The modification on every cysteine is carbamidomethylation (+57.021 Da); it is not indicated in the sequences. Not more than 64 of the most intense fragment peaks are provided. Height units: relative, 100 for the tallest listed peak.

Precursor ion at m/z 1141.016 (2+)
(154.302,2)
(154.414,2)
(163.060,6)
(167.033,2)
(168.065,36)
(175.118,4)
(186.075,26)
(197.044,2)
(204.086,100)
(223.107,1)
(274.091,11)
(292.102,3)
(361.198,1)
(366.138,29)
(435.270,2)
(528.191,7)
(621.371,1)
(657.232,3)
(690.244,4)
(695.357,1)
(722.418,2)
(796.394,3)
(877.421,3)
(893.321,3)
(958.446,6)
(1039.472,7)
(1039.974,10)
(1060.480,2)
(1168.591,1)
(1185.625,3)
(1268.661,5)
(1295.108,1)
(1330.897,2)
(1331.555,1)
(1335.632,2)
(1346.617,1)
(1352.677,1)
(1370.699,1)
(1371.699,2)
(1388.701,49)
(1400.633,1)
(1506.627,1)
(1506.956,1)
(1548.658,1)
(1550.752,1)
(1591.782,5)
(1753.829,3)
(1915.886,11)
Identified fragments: 175.118 [y1] | 435.270 [y3] | 621.371 [y5] | 722.418 [y6] | 223.107 [a2] | 168.065 [HexNAc-2H2O oxonium] | 186.075 [HexNAc-H2O oxonium] | 204.086 [HexNAc oxonium] | 366.138 [HexHexNAc oxonium] | 528.191 [Hex2HexNAc oxonium] | 796.394 [Y2^2] | 877.421 [Y3^2] | 958.446 [Y4^2] | 1039.472 [Y5^2] | 1185.625 [Y0] | 1388.701 [Y1] | 1591.782 [Y2] | 1753.829 [Y3] | 1915.886 [Y4] | 1039.974 [Y5^2 iso1]
Interpretation: SYNVTSVLFR plus an N-glycan near 1095 Da; its composition is open
Match probability: 0.90
Measured neutral mass: 2280.017 Da

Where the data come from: The protein sample was treated with trypsin for digestion. Tandem mass spectra were obtained by HCD.